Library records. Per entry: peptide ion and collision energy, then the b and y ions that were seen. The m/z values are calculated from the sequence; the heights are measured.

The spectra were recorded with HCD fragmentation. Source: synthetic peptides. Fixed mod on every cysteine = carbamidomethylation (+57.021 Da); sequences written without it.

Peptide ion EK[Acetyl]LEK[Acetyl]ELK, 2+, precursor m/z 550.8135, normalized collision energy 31
147.113 44 y_1
260.197 29 y_2
300.155 17 b_2
389.239 6 y_3
413.239 23 b_3
542.282 23 b_4
559.345 24 y_4
688.388 62 y_5
712.388 9 b_5
801.472 100 y_6
841.430 11 b_6
954.514 7 b_7

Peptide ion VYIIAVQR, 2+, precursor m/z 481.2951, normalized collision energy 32
175.119 17 y_1
263.139 50 b_2
303.178 3 y_2
376.223 7 b_3
402.246 12 y_3
473.283 55 y_4
586.367 82 y_5
699.451 100 y_6
862.515 22 y_7

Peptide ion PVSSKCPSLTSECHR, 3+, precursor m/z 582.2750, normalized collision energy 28
175.119 4 y_1
197.128 24 b_2
284.160 3 b_3
330.163 2 b_6++
344.645 2 y_5++
395.169 6 y_6++
422.205 7 b_8++
451.711 3 y_7++
472.209 6 y_3
478.747 8 b_9++
529.271 5 b_10++
543.753 8 y_9++
572.787 9 b_11++
601.251 8 y_4
623.769 9 y_10++
659.318 3 b_6
687.816 6 y_11++
688.283 25 y_5
731.332 8 y_12++
774.848 100 y_13++
789.331 28 y_6
824.383 26 y_14++
843.403 4 b_8
902.415 11 y_7
956.487 4 b_9
989.447 4 y_8
1086.500 20 y_9
1246.530 4 y_10

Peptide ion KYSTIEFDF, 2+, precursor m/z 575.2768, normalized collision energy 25
166.086 73 y_1
281.113 53 y_2
292.166 3 b_2
361.690 2 b_6++
379.198 4 b_3
428.182 10 y_3
480.245 5 b_4
492.737 3 b_8++
557.224 5 y_4
593.329 28 b_5
670.308 1 y_5
722.372 55 b_6
869.440 41 b_7
984.467 100 b_8

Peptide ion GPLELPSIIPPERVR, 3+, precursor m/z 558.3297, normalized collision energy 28
155.081 13 b_2
268.166 7 b_3
377.222 5 y_6++
397.208 7 b_4
510.292 6 b_5
533.822 2 y_9++
582.348 100 y_10++
638.890 33 y_11++
703.412 41 y_12++
753.437 5 y_6
759.954 27 y_13++

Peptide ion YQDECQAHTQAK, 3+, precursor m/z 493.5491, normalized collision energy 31
147.113 42 y_1
218.150 48 y_2
292.129 39 b_2
292.661 9 y_5++
328.180 11 y_6++
346.208 12 y_3
447.256 65 y_4
472.224 47 y_8++
536.746 17 y_9++
584.315 64 y_5
594.259 100 y_10++
655.352 61 y_6
658.288 17 y_11++
783.411 23 y_7
824.288 6 b_6
943.441 23 y_8

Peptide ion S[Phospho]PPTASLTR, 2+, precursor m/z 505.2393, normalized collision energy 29
175.119 3 y_1
276.167 2 y_2
373.214 22 y_7++
389.251 2 y_3
421.740 29 y_8++
476.283 11 y_4
547.320 13 y_5
648.367 83 y_6
745.420 100 y_7

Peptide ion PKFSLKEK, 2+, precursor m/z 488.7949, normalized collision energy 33
147.113 18 y_1
226.155 33 b_2
276.155 10 y_2
373.223 14 b_3
404.250 16 y_3
415.742 3 b_7++
440.269 20 y_7++
460.255 3 b_4
517.334 10 y_4
573.340 4 b_5
604.366 32 y_5
701.434 3 b_6
751.435 100 y_6
830.477 3 b_7
879.530 31 y_7

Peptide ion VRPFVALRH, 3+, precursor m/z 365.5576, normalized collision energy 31
156.077 18 y_1
213.135 4 y_3++
248.653 14 y_4++
256.177 17 b_2
298.187 2 y_5++
300.187 3 b_5++
312.178 11 y_2
353.230 4 b_3
425.262 37 y_3
470.298 3 b_8++
496.299 97 y_4
498.299 9 y_8++
500.298 100 b_4
595.367 11 y_5
599.366 20 b_5
670.404 6 b_6
742.436 2 y_6

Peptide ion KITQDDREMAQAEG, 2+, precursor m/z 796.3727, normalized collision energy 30
205.082 5 y_2
242.186 20 b_2
276.119 12 y_3
343.234 5 b_3
404.178 8 y_4
471.293 1 b_4
475.215 4 y_5
559.269 7 b_9++
586.320 11 b_5
594.788 22 b_10++
606.255 2 y_6
658.817 97 b_11++
694.335 92 b_12++
701.346 10 b_6
758.857 100 b_13++
857.448 3 b_7
891.399 13 y_8
986.490 6 b_8
1006.426 18 y_9
1117.531 14 b_9
1121.453 12 y_10
1188.568 24 b_10
1249.511 11 y_11
1316.626 10 b_11
1350.559 46 y_12
1387.663 4 b_12
1463.643 8 y_13

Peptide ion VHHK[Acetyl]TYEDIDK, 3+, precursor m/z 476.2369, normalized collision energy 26
147.113 46 y_1
237.135 20 b_2
262.140 52 y_2
272.653 26 b_4++
323.177 70 b_5++
374.194 40 b_3
375.224 43 y_3
391.682 13 y_6++
404.709 29 b_6++
442.206 3 y_7++
469.230 32 b_7++
490.251 60 y_4
526.743 80 b_8++
527.259 54 y_8++
544.299 23 b_4
583.285 10 b_9++
595.788 44 y_9++
619.293 100 y_5
640.799 18 b_10++
645.347 37 b_5
664.318 95 y_10++
782.357 96 y_6
808.410 8 b_6
883.404 40 y_7
937.453 7 b_7
1052.480 18 b_8
1053.510 20 y_8

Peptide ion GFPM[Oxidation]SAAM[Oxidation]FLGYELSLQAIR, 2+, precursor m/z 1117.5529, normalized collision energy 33
175.119 18 y_1
288.203 9 y_2
302.150 7 b_3
359.240 12 y_3
449.185 5 b_4
487.299 13 y_4
536.217 3 b_5
575.317 2 y_10++
600.383 9 y_5
607.254 3 b_6
678.292 5 b_7
687.415 26 y_6
800.499 19 y_7
929.541 27 y_8
972.395 4 b_9
1015.508 46 y_18++
1092.605 23 y_9
1149.626 100 y_10
1262.710 43 y_11
1409.779 34 y_12
1556.814 10 y_13
1627.851 7 y_14
1698.888 2 y_15
1785.920 5 y_16

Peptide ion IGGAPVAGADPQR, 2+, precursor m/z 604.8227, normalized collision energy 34
171.113 13 b_2
175.119 8 y_1
228.134 71 b_3
299.171 16 b_4
396.224 5 b_5
400.230 100 y_3
455.741 32 y_9++
495.293 2 b_6
515.257 3 y_4
586.294 3 y_5
643.316 19 y_6
714.353 35 y_7
813.421 9 y_8
910.474 43 y_9
1038.533 2 y_11
1095.554 6 y_12